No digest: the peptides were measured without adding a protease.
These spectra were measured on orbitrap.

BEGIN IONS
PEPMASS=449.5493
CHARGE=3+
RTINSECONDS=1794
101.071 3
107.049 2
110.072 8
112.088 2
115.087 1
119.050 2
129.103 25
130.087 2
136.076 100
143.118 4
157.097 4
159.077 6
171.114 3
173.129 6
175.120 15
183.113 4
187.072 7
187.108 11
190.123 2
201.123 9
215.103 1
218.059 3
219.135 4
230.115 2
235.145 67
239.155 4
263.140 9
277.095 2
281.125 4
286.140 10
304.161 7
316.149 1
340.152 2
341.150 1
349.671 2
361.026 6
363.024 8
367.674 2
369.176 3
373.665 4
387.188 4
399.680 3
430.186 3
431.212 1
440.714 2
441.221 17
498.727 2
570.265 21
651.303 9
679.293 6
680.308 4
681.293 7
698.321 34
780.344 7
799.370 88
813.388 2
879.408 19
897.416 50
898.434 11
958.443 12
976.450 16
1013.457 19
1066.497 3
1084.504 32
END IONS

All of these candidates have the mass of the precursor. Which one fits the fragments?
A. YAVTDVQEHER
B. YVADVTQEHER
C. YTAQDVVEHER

Answer: B

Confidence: 99%
Peak assignments: 136.076 = immonium Y | 799.370 = y6 | 235.145 = a2 | 698.321 = y5 | 1084.504 = y9 | 570.265 = y4 | 1013.457 = y8 | 441.221 = y3 | 175.120 = y1 | 898.434 = y7 | 187.108 = internal DV-CO | 286.140 = internal VAD | 263.140 = b2 | 201.123 = internal VT | 110.072 = immonium H | 304.161 = y2 | 187.072 = internal AD | 681.293 = y5-NH3 | 159.077 = internal AD-CO | 173.129 = internal VT-CO | 143.118 = internal VA-CO | 183.113 = internal VT-H2O | 387.188 = internal ADVT | 680.308 = y5-H2O | 101.071 = immonium Q | 1066.497 = y9-H2O | 171.114 = internal VA | 440.714 = y7-H2O++ | 498.727 = y8-NH3++ | 230.115 = internal TQ | 112.088 = immonium R-NH3 | 349.671 = y5++ | 215.103 = internal DV | 316.149 = internal DVT | 341.150 = y5-NH3++